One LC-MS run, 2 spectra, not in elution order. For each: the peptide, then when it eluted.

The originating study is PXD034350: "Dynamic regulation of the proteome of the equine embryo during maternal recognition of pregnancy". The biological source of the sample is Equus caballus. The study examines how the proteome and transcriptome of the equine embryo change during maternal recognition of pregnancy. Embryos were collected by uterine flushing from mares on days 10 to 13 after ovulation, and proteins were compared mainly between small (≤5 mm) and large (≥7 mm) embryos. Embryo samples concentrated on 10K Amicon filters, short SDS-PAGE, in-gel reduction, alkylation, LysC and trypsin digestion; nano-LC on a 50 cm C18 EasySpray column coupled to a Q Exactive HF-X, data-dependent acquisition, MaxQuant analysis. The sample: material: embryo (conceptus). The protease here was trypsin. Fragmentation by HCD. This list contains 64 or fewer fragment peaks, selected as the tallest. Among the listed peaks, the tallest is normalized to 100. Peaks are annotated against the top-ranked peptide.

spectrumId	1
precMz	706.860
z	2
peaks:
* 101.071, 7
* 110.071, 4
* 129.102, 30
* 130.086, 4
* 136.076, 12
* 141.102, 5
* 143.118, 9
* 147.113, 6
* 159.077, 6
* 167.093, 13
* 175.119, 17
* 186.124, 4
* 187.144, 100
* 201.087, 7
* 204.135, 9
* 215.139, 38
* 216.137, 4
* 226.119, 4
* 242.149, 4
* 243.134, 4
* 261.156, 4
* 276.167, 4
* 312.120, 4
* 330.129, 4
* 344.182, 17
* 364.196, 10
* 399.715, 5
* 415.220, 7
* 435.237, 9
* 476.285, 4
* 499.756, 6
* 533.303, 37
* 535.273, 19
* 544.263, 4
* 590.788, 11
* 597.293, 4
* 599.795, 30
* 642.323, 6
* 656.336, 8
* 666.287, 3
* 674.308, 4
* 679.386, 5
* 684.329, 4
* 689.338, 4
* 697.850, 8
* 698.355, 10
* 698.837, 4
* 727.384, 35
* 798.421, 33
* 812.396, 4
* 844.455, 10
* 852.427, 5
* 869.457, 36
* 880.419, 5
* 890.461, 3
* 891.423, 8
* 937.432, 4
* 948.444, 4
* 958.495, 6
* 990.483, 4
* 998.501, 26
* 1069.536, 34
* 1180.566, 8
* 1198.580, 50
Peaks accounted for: 175.119 y1+, 276.167 y2+, 476.285 y4+, 533.303 y5+, 727.384 y6+, 364.196 y6++, 798.421 y7+, 399.715 y7++, 869.457 y8+, 435.237 y8++, 998.501 y9+, 499.756 y9++, 1069.536 y10+, 535.273 y10++, 1198.580 y11+, 599.795 y11++, 656.336 y12++, 215.139 b2+, 344.182 b3+, 415.220 b4+, 544.263 b5+, 880.419 b8+, 937.432 b9+, 852.427 y8-NH3+, 1180.566 y11-H2O+, 590.788 y11-H2O++, 597.293 b6-H2O+, 187.144 a2+, 697.850 parent-H2O++, 159.077 GT internal, 201.087 EA internal, 243.134 IE internal, 312.120 EAE-H2O internal, 330.129 EAE internal, 110.071 immonium H, 698.355 parent-H2O++ isotope
Interpretation: TIEAEAAH(cam)GTVTR (very likely, 90%)
tR = 24.7 min

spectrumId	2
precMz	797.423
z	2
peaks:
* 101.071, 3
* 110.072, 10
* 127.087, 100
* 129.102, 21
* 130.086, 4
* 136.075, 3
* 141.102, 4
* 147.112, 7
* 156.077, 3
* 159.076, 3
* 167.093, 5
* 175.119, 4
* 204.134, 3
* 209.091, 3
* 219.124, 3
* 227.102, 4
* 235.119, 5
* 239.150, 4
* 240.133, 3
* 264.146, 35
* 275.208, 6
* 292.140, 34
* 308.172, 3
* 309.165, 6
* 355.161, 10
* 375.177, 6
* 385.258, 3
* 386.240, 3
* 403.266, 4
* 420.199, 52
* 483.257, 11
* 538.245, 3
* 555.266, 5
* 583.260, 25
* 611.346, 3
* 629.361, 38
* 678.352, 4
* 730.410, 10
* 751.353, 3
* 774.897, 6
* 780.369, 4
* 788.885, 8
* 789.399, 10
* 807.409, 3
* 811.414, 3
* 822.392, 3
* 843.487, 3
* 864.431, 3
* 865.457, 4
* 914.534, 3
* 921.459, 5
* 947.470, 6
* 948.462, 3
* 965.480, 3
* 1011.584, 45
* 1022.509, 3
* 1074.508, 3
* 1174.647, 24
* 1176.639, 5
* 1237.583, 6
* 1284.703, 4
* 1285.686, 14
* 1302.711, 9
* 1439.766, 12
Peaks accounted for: 147.112 y1+, 275.208 y2+, 403.266 y3+, 629.361 y5+, 730.410 y6+, 843.487 y7+, 914.534 y8+, 1011.584 y9+, 1174.647 y10+, 1302.711 y11+, 1439.766 y12+, 292.140 b2+, 420.199 b3+, 583.260 b4+, 751.353 b6+, 864.431 b7+, 965.480 b8+, 129.102 y1-H2O+, 130.086 y1-NH3+, 385.258 y3-H2O+, 386.240 y3-NH3+, 611.346 y5-H2O+, 1284.703 y11-H2O+, 1285.686 y11-NH3+, 947.470 b8-H2O+, 948.462 b8-NH3+, 127.087 a1+, 264.146 a2+, 555.266 a4+, 209.091 PE-H2O internal, 227.102 PE internal, 355.161 PEQ internal, 483.257 PEQK internal, 101.071 immonium Q, 110.072 immonium H, 136.075 immonium Y
Interpretation: (cam)-PHQYPALTPEQKK (very likely, 85%) or none of these (long shot, 15%)
tR = 24.5 min